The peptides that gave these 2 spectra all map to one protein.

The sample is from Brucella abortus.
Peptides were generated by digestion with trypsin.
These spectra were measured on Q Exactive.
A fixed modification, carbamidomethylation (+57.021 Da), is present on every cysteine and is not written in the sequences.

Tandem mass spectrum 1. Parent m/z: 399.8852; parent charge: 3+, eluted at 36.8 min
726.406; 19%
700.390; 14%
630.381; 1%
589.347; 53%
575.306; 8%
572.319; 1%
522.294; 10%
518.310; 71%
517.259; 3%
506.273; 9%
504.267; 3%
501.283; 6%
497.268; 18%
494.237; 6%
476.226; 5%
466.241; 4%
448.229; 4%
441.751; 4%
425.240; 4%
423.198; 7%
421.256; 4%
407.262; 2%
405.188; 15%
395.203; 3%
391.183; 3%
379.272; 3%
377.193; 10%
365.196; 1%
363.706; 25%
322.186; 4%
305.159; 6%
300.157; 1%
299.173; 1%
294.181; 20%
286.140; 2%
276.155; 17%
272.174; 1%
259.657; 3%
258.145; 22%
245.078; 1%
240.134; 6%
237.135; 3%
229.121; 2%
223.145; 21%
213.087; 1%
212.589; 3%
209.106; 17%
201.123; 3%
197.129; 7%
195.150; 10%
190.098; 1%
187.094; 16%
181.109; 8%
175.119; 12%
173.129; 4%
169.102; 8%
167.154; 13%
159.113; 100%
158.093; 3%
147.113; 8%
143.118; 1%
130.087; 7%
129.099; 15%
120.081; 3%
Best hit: SVEGVHAPVFR - secure
Identified fragments:
175.119	y1
322.186	y2
421.256	y3
518.310	y4
259.657	y4++
589.347	y5
726.406	y6
363.706	y6++
441.751	y8++
506.273	y9++
158.093	y1-NH3
305.159	y2-NH3
501.283	y4-NH3
572.319	y5-NH3
497.268	y9-H2O++
159.113	a2
181.109	int. HA-CO
197.129	int. PV
201.123	int. VE-CO
209.106	int. HA
229.121	int. VE
237.135	int. VH
286.140	int. VEG
365.196	int. GVHA
423.198	int. EGVH
120.081	imm(F)

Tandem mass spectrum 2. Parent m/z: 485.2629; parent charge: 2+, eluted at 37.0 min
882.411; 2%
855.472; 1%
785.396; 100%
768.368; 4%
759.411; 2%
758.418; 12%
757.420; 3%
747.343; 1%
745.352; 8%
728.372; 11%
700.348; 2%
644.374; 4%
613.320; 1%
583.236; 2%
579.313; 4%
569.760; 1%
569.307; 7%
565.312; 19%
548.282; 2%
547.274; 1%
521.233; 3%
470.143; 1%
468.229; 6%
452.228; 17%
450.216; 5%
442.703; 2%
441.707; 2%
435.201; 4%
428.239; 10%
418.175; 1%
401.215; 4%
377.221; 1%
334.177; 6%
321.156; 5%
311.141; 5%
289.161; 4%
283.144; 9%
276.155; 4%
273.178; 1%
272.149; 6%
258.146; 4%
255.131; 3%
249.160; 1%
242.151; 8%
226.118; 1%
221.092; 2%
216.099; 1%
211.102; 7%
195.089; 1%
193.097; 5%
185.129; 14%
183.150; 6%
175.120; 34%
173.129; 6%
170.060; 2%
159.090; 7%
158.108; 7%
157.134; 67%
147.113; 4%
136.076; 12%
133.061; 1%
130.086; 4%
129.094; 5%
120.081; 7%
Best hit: AIGYIYNR - secure
Identified fragments:
175.120	y1
289.161	y2
452.228	y3
565.312	y4
728.372	y5
785.396	y6
185.129	b2
242.151	b3
435.201	y3-NH3
548.282	y4-NH3
768.368	y6-NH3
157.134	a2
193.097	int. GY-CO
221.092	int. GY
334.177	int. IGY
136.076	imm(Y)

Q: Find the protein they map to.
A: Hypothetical transcriptional regulator (BruAb2_0250, Q579J8).

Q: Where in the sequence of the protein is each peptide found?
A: AIGYIYNR (45-52), SVEGVHAPVFR (151-161).

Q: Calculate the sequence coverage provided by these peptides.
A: 19 of 339 amino acid residues (6%).